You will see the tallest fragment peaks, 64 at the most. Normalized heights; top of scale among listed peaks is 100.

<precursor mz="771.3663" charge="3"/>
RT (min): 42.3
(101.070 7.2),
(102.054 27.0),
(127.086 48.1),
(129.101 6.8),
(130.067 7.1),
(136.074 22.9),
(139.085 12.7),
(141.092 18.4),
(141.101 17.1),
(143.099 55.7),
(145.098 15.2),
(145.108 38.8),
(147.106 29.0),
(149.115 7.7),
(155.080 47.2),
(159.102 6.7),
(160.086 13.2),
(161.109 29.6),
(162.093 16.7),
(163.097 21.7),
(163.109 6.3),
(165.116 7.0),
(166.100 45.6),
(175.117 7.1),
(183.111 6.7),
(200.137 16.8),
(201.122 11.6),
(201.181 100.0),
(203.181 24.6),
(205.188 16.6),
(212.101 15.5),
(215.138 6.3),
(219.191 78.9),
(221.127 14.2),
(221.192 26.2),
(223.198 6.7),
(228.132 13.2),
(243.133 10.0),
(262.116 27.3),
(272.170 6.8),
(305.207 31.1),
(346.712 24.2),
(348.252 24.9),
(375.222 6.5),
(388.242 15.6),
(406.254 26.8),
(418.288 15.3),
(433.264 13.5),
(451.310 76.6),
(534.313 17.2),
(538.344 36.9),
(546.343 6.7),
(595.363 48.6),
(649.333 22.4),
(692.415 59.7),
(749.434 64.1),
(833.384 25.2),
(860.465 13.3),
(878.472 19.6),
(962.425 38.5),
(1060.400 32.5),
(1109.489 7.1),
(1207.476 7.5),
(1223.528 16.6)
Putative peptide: [+304.2054]-TQDS[+79.9663]DEFNLEGPGSK[+304.2054] (confidence 0.99)
Monoisotopic mass: 2311.0831 Da; Error: -2.6 ppm; Bond coverage: 11 of 14; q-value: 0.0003; Precursor neutral mass: 2311.077 Da
Peaks accounted for:
* 451.31 = y1
* 538.34 = y2
* 595.36 = y3
* 692.42 = y4
* 346.71 = y4 2+
* 749.43 = y5
* 375.22 = y5 2+
* 878.47 = y6
* 406.25 = b1
* 534.31 = b2
* 649.33 = b3
* 1060.40 = b6
* 1207.48 = b7
* 860.47 = y6-H2O
* 833.38 = b5-H3PO4
* 962.43 = b6-H3PO4
* 1109.49 = b7-H3PO4
* 1223.53 = b8-H3PO4
* 212.10 = GPG internal
* 101.07 = immonium Q
* 102.05 = immonium E
* 305.21 = cleaved tag

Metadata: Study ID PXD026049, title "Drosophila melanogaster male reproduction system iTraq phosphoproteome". The sample analysed here came from Drosophila melanogaster. The study asks how Wolbachia (wMel) infection changes the phosphoproteome of the male reproductive system of Drosophila melanogaster, in relation to spermatogenesis. Male reproductive systems from Wolbachia-infected flies and uninfected (Wolbachia-free) flies were compared in three biological replicates each using iTRAQ labelling and phosphopeptide enrichment. Experimental condition: material: male reproductive system (testis, accessory gland, ejaculatory duct, ejaculatory bulb); extract: TiO2 phosphopeptide enrichment; mixed conditions: Wolbachia wMel-infected and uninfected males, 3 replicates each. Digestion: trypsin. Measured on Q Exactive HF (HCD).